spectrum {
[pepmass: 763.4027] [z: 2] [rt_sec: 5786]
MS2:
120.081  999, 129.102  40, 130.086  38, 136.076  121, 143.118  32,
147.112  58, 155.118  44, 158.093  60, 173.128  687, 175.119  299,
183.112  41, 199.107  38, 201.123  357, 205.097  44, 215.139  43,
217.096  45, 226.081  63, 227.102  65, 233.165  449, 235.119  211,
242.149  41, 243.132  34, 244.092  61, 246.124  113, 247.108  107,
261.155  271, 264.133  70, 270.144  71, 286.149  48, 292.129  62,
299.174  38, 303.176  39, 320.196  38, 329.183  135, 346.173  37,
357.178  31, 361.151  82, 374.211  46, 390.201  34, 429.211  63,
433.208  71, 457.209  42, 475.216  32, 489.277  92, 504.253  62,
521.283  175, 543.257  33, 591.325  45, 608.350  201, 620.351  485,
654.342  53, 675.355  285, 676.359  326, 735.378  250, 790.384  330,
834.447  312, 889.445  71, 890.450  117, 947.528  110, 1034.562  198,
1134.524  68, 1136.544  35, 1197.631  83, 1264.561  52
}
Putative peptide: SIQYSIVDVFAQR - 99%
PTMs: none
Chemical formula: C69H108N18O21
Calculated monoisotopic mass: 1524.7936 Da
Bonds covered: 11 of 12
Source protein: Phenazine biosynthesis, PhzF family protein (BG04_191, A0A0B6AAG2)
Protein positions: 3-15
Observed mass: 1524.791 Da
Identified fragments:
- immonium F, 120.081
- immonium Y, 136.076
- y1-NH3, 158.093
- a2, 173.128
- y1, 175.119
- b2-H2O, 183.112
- b2, 201.123
- int(IQ), 242.149
- int(QY-CO), 264.133
- y2-NH3, 286.149
- int(QY), 292.129
- y2, 303.176
- b3, 329.183
- y3, 374.211
- int(DVFA), 433.208
- b4-NH3, 475.216
- y4-NH3, 504.253
- y4, 521.283
- y5, 620.351
- y11-H2O^2+, 654.342
- y6, 735.378
- y7, 834.447
- y8, 947.528
- y9, 1034.562
- y10, 1197.631
Likely also present: FLENMVDWNISR, 2+, precursor 762.37. Ions: b3 390.201, y4 489.277, y5 675.355, y6 790.384

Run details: The sample was obtained from Priestia megaterium NBRC 15308 = ATCC 14581. Digested with trypsin. Acquisition instrument: Q Exactive.